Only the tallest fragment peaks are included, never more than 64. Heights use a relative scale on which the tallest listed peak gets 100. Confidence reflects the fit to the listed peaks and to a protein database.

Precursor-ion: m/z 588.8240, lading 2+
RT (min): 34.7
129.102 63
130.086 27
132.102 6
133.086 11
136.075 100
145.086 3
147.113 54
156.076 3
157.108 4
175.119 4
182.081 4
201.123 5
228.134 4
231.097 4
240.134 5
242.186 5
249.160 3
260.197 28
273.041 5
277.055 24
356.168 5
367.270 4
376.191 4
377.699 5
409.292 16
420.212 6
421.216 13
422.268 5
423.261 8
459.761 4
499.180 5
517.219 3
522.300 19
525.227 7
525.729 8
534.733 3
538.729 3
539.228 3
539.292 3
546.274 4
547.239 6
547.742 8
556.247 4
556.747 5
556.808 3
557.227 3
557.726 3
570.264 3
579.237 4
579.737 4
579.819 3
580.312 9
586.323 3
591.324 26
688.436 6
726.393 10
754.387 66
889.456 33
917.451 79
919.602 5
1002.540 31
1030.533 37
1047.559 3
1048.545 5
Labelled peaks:
147.113,y1
260.197,y2
423.261,y3
586.323,y4
591.324,b5
754.387,b6
377.699,b6++
917.451,b7
1030.533,b8
129.102,y1-H2O
130.086,y1-NH3
242.186,y2-H2O
726.393,a6
889.456,a7
1002.540,a8
579.819,parent-H2O++
580.312,parent-NH3++
136.075,imm(Y)
Peptide call: RIASYYYLK
Chance of being right: 0.99
Runners-up: none close
Modified residues: none
Molecular formula: C57H85N13O14
Calculated mass: 1175.6339 Da
Bond coverage: 4 of 8
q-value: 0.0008
Protein's organism: Homo sapiens
Measured neutral mass: 1175.633 Da

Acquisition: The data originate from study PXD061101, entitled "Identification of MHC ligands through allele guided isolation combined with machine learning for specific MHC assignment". Species of origin: Homo sapiens. W6/32 immunoprecipitation of MHC class I from CHAPS lysates, TFA elution, split onto C18 Sep-Pak with 5/20/35/50% ACN or sequential elution, C18 desalting; nanoLC (EASY-nLC 1200, C18-AQ, 44 min) on Orbitrap Exploris 480 / Q Exactive, DDA. Recorded for this sample: strain: LP-1; material: cell line MHC class I immunopeptides; extract: 35% acetonitrile C18 elution. The experiment did not involve protease digestion of the sample. Fragmentation method: HCD.